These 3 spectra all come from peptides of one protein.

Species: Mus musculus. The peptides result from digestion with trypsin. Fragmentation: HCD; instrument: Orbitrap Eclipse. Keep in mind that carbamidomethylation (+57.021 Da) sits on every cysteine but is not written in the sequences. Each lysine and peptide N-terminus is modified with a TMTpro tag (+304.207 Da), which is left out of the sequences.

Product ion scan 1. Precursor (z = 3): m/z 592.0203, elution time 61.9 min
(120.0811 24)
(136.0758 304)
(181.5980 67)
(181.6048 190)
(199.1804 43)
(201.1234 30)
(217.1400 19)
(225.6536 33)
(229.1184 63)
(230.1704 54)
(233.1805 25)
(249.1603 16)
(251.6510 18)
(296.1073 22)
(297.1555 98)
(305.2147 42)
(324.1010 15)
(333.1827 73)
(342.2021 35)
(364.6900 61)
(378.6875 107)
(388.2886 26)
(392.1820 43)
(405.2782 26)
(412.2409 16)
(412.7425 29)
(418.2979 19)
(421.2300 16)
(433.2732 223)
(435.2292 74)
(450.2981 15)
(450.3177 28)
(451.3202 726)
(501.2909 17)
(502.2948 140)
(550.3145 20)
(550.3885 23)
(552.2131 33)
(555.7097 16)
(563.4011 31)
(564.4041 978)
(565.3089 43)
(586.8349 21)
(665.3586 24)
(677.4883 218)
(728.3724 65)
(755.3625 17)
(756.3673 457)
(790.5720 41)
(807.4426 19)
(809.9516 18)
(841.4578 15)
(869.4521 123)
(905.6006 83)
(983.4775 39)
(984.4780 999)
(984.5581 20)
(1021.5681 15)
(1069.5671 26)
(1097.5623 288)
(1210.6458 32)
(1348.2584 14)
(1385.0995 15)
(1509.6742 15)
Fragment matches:
  451.3202 y_1+
  564.4041 y_2+
  677.4883 y_3+
  790.5720 y_4+
  905.6006 y_5+
  433.2732 b_1+
  756.3673 b_3+
  869.4521 b_4+
  984.4780 b_5+
  1097.5623 b_6+
  1210.6458 b_7+
  405.2782 a_1+
  565.3089 a_2+
  728.3724 a_3+
  841.4578 a_4+
  1069.5671 a_6+
  201.1234 ID-CO internal
  229.1184 ID internal
  296.1073 CY-CO internal
  324.1010 CY internal
  342.2021 IDL internal
  392.1820 YID internal
  552.2131 CYID internal
  136.0758 imm Y
  305.2147 whole tag
Call: QCYIDLIIK (very high)

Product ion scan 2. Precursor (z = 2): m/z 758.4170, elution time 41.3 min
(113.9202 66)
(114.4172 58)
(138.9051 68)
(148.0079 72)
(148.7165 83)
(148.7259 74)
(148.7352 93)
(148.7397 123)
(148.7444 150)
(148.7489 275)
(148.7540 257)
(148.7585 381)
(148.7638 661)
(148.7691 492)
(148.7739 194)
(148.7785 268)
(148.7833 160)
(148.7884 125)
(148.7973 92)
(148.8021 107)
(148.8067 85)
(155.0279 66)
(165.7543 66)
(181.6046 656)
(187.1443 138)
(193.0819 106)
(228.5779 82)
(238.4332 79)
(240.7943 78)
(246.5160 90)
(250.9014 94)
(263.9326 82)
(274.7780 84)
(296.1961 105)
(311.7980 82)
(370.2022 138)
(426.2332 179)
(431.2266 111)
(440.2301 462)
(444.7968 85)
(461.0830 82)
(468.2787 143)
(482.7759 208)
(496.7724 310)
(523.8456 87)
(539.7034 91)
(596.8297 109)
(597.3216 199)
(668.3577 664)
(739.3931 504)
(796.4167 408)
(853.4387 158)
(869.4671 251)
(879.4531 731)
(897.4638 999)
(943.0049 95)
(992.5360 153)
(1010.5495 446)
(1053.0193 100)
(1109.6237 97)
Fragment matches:
  193.0819 y_2+
  468.2787 b_1+
  597.3216 b_2+
  668.3577 b_3+
  739.3931 b_4+
  796.4167 b_5+
  897.4638 b_6+
  1010.5495 b_7+
  1109.6237 b_8+
  879.4531 b_6-H2O+
  992.5360 b_7-H2O+
  869.4671 a_6+
Call: YEAAGTLVTLSS (very high)

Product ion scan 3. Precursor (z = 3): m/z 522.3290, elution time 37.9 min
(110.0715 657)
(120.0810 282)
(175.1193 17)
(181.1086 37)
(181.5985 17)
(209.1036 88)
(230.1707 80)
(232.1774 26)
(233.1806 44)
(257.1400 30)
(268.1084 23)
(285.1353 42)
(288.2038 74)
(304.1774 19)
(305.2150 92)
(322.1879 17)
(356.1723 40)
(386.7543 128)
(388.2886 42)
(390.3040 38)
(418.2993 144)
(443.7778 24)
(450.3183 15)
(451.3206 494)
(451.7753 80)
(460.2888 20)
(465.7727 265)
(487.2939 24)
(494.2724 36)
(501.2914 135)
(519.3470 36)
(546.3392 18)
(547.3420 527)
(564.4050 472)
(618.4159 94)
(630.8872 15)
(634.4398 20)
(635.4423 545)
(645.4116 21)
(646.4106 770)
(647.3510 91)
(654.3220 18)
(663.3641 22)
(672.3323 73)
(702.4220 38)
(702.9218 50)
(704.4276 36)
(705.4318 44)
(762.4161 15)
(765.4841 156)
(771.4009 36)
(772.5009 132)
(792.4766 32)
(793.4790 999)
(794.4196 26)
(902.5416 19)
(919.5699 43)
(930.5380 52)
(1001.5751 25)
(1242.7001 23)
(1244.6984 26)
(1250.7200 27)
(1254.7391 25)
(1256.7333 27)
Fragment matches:
  451.3206 y_1+
  564.4050 y_2+
  635.4423 y_3+
  772.5009 y_4+
  386.7543 y_4++
  919.5699 y_5+
  460.2888 y_5++
  418.2993 b_1+
  547.3420 b_2+
  646.4106 b_3+
  793.4790 b_4+
  930.5380 b_5+
  465.7727 b_5++
  1001.5751 b_6+
  501.2914 b_6++
  902.5416 y_5-NH3+
  451.7753 y_5-NH3++
  390.3040 a_1+
  519.3470 a_2+
  618.4159 a_3+
  765.4841 a_4+
  181.1086 HA-CO internal
  209.1036 HA internal
  257.1400 FH-CO internal
  285.1353 FH internal
  322.1879 HAI internal
  356.1723 FHA internal
  110.0715 imm H
  120.0810 imm F
  305.2150 whole tag
Call: LEVFHAIK (very high)

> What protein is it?
Coatomer subunit beta (Copb1, Q9JIF7).

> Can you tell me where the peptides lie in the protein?
YEAAGTLVTLSS (262-273), QCYIDLIIK (283-291), LEVFHAIK (443-450).

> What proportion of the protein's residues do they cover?
29 of its 953 residues (3%).